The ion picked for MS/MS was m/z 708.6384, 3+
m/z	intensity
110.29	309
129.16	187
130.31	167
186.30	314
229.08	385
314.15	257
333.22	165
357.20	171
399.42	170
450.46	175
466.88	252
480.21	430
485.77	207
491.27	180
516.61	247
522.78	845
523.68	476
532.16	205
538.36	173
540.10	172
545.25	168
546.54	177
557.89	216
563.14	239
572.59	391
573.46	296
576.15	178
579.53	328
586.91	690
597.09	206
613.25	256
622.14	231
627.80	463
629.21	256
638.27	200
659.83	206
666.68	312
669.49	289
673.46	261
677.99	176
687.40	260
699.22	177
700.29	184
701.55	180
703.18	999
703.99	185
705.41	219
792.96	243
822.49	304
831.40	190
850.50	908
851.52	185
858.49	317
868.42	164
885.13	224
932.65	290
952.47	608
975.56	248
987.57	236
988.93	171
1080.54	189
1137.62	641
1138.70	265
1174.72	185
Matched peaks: y(6) (705.41); y(8) (952.47); y(9) (1080.54); y(10) (1137.62); y(12)(3+) (480.21); y(16)(3+) (627.80); b(1) (129.16); b(6) (687.40); b(7) (850.50); b(8) (987.57); b(9)(2+) (522.78); b(10)(2+) (586.91); b(11)(2+) (666.68); b(14)(2+) (831.40); b(17)(2+) (975.56); b(12)-H2O(2+) (701.55); b(14)-H2O(2+) or a(7) (822.49); Imm-H (110.29); b(7) isotope (851.52); y(10) isotope (1138.70)
Peptide call: (+57.02)-ADREGTYHGQC(+57.02)SELC(+57.02)GAR
Match confidence: 0.65
Observed mass: 2122.893 Da

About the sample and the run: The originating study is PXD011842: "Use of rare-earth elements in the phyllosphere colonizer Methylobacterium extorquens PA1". Biological source: Methylorubrum extorquens PA1. Conditions of this sample: strain: PA1; material: bacterial cells. The proteins had been digested by trypsin. The instrument was Orbitrap Fusion, and the fragmentation method was HCD. Low-resolution MS/MS; allow 0.5 m/z on fragment masses.